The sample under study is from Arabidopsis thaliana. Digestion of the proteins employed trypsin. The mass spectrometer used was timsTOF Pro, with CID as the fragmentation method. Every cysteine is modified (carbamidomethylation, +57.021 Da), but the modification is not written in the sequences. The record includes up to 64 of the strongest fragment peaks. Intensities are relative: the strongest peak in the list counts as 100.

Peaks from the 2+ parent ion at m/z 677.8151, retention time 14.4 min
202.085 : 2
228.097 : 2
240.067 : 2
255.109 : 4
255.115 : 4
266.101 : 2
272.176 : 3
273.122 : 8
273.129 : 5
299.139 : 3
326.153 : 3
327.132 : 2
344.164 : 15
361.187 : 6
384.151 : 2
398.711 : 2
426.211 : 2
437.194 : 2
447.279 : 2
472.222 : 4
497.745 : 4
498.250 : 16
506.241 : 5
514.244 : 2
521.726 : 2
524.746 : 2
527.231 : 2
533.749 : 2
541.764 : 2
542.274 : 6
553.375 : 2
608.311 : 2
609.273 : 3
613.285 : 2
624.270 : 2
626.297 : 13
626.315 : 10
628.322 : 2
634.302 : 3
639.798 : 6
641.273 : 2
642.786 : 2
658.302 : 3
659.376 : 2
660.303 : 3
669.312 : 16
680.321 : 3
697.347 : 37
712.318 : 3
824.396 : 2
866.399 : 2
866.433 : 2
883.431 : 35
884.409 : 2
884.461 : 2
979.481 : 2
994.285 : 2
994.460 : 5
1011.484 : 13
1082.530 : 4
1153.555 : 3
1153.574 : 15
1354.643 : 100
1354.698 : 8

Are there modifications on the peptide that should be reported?
None to report.

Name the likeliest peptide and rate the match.
SNAAQWAQHEGR
Confidence: high
Next best: none

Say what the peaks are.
[(1354.64, "parent"), (697.35, "y6"), (883.43, "y7"), (498.25, "y4"), (669.31, "parent-NH3^2"), (344.16, "b4"), (1011.48, "y8"), (626.30, "y5"), (273.12, "b3"), (361.19, "y3"), (994.46, "b9"), (506.24, "y8^2"), (472.22, "b5"), (1082.53, "y9"), (255.11, "b3-H2O"), (658.30, "b6"), (634.30, "y11^2"), (609.27, "y5-NH3"), (1153.56, "y10"), (712.32, "b7-NH3"), (326.15, "b4-H2O"), (680.32, "y6-NH3"), (641.27, "b6-NH3"), (541.76, "y9^2"), (866.40, "y7-NH3"), (202.09, "b2"), (514.24, "QWAQ internal"), (327.13, "b4-NH3")]

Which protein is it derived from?
(thale cress) hypothetical protein (AT9943_LOCUS13789, A0A7G2EUJ5), residues 696 to 707; it is shared, with other genes numbering 4.